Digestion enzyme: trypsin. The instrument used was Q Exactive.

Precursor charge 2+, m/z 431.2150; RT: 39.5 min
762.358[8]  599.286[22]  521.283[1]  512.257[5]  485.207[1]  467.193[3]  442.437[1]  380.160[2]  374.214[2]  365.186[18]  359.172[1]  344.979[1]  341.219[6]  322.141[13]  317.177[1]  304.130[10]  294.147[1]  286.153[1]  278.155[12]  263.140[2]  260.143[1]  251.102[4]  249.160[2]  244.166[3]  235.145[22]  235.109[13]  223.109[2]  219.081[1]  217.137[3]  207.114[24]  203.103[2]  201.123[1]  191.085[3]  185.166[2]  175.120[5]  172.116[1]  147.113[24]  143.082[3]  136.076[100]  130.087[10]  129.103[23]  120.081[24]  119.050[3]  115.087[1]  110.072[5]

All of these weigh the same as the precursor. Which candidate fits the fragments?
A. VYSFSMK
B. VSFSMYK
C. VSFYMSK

A; VYSFSMK. How many b and y ions does each candidate match? 7 for A, 2 for B and 3 for C.

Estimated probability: 99%
Fragment annotation: {"y1": 147.11, "y2": 278.16, "y3": 365.19, "y4": 512.26, "y5": 599.29, "y6": 762.36, "b2": 263.14, "y1-H2O": 129.10, "y1-NH3": 130.09, "y2-H2O": 260.14, "a2": 235.15, "SM-CO internal": 191.09, "SF-CO internal": 207.11, "SM internal": 219.08, "YS-CO internal": 223.11, "SF internal": 235.11, "YS internal": 251.10, "SFS-H2O internal": 304.13, "SFS internal": 322.14, "YSFS internal": 485.21, "immonium F": 120.08, "immonium Y": 136.08}